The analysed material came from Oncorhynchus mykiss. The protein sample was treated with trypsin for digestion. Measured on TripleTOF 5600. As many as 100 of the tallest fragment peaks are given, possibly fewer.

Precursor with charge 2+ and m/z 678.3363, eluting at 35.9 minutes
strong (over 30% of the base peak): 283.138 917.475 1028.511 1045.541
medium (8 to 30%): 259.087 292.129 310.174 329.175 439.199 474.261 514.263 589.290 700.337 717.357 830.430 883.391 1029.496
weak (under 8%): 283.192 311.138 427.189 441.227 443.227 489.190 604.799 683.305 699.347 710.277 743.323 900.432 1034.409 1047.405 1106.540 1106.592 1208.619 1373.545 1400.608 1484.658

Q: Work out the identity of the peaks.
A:
474.26,y4
589.29,y5 +D
717.36,y6 +Q
830.43,y7 +L
917.48,y8 +S
1045.54,y9 +Q
604.80,y10++ +Y
311.14,b2 +FY
439.20,b3 +Q
699.35,y6-H2O
700.34,y6-NH3
900.43,y8-NH3
1028.51,y9-NH3
514.26,y9-H2O++
292.13,int. YQ

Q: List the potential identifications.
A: {"FYQSLQDNNVK": "99%"}

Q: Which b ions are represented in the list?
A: b2 and b3.

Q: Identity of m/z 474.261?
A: The peak at m/z 474.261 is assigned to y4, which represents the last 4 residues (NNVK), charge 1+.

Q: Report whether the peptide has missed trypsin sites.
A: None were missed.